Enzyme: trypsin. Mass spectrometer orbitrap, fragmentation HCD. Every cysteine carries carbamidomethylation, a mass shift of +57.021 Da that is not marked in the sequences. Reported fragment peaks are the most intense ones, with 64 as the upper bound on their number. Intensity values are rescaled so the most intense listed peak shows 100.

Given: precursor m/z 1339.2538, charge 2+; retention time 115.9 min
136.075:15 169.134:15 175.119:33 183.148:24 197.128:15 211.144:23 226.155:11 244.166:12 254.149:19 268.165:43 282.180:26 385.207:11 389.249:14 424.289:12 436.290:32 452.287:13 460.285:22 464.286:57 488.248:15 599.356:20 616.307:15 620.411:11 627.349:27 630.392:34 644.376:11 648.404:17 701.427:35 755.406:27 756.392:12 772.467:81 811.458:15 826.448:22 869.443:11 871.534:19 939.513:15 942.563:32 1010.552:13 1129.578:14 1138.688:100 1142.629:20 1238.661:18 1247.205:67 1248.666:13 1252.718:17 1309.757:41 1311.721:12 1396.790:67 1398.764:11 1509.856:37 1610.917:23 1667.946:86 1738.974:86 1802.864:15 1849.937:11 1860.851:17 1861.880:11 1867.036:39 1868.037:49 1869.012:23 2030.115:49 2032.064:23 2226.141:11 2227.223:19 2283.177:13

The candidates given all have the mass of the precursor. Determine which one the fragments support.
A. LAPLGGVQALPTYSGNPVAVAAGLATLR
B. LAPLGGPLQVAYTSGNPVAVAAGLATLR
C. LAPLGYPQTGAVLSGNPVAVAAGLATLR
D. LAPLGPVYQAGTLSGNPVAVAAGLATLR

It's D: LAPLGPVYQAGTLSGNPVAVAAGLATLR.

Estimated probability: 99%
Explained peaks: 1138.688 = y12; 1738.974 = y19; 1667.946 = y18; 772.467 = y8; 1247.205 = y26(2+); 1396.790 = y15; 464.286 = internal PLGPV; 1868.037 = y20 13C; 2030.115 = y21; 268.165 = internal PLG; 1309.757 = y14; 1867.036 = y20; 1509.856 = y16; 701.427 = y7; 630.392 = y6; 175.119 = y1; 942.563 = y10; 627.349 = internal PLGPVY; 282.180 = b3; 183.148 = internal PL-28; 211.144 = internal PL; 1610.917 = y17; 460.285 = y4; 871.534 = y9; 254.149 = internal GPV; 1238.661 = y26-17(2+); 1252.718 = y13; 648.404 = b7; 616.307 = internal PVYQAG; 197.128 = internal PV; 169.134 = internal PV-28; 488.248 = internal PVYQ; 811.458 = b8; 939.513 = b9; 136.075 = imm. Y; 389.249 = y3; 1010.552 = b10; 452.287 = b5; 424.289 = a5; 620.411 = a7